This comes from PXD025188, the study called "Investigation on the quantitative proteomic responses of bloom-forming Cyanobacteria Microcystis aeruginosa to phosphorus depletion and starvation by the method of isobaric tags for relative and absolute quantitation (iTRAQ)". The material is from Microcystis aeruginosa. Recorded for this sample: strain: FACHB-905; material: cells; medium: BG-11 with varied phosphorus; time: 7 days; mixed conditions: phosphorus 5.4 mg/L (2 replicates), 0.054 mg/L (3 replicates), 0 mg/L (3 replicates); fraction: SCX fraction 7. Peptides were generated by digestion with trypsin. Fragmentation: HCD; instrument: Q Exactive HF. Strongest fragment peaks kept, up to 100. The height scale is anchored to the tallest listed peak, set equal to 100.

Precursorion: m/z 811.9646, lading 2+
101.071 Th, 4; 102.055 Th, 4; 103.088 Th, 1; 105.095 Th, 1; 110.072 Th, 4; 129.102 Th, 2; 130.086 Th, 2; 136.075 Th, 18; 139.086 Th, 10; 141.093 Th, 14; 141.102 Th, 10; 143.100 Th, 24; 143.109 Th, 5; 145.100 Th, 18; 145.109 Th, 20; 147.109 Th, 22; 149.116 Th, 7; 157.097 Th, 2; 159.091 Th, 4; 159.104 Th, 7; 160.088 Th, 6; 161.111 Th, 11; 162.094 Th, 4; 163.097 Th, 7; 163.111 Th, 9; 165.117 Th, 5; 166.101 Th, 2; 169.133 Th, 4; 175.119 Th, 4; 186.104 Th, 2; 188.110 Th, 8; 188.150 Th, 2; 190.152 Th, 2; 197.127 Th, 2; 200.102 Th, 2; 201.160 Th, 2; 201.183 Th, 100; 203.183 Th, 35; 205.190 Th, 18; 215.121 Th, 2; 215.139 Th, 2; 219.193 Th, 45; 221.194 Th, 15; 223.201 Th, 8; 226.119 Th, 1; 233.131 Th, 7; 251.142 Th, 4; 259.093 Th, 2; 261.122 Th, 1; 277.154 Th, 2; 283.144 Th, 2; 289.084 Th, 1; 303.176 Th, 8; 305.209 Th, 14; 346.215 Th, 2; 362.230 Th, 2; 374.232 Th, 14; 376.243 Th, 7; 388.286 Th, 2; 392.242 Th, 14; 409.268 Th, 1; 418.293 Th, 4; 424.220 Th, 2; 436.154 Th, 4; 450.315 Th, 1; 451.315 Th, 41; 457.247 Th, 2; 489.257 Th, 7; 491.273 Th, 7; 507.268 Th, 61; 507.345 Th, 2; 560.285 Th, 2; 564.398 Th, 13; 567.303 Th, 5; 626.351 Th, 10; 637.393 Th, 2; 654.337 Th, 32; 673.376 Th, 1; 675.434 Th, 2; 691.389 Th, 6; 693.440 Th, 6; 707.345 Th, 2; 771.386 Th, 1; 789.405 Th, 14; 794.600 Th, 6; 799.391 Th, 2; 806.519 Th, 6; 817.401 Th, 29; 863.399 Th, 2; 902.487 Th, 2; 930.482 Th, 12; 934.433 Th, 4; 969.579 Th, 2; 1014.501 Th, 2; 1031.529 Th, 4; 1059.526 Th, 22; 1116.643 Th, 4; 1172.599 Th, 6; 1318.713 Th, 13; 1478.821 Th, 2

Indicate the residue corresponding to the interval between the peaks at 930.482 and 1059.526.
Observed 129.044, residue mass 129.043, matched to glutamate (E).

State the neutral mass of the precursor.
Mass (neutral) 1621.915 Da, computed as (m/z − 1.00728) × 2.

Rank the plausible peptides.
[iTRAQ8plex]-SDFYLELK[iTRAQ8plex]
Certainty: firm

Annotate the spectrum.
- Imm-E, 102.055
- Imm-Y, 136.075
- cleaved tag, 305.209
- b1, 392.242
- internal-FYL, 424.220
- y1, 451.315
- b2-18, 489.257
- b2, 507.268
- y2, 564.398
- a3, 626.351
- b3, 654.337
- y3-18, 675.434
- y3, 693.440
- a4, 789.405
- b4-18, 799.391
- y4, 806.519
- b4, 817.401
- a5, 902.487
- b5, 930.482
- y5, 969.579
- a6, 1031.529
- b6, 1059.526
- y6, 1116.643
- b7, 1172.599

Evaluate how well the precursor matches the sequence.
Since the calculated m/z is 811.9661, the error works out to -1.9 ppm.